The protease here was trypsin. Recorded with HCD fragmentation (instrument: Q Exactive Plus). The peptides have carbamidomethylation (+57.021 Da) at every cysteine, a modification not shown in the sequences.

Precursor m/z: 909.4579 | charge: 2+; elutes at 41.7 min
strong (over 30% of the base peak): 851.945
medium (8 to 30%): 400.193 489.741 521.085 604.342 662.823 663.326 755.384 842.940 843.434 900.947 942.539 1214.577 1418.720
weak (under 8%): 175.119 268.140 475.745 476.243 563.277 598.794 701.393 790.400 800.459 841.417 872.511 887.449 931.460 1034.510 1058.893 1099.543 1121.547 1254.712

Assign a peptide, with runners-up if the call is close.
DQRPSISFPADLTSQR (confidence 99%)

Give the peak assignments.
175.119 -> y1, 604.342 -> y5, 790.400 -> y7, 887.449 -> y8, 1034.510 -> y9, 1121.547 -> y10, 1418.720 -> y13, 851.945 -> y15++, 400.193 -> b3, 931.460 -> b8, 1099.543 -> b10, 1214.577 -> b11, 842.940 -> y15-H2O++, 843.434 -> y15-NH3++, 598.794 -> b11-H2O++, 900.947 -> precursor-NH3++

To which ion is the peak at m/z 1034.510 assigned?
You are looking at y9 at m/z 1034.510, which corresponds to the last 9 residues (FPADLTSQR), charge 1+.

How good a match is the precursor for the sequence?
Calculated m/z: 909.4607; error: -3.0 ppm.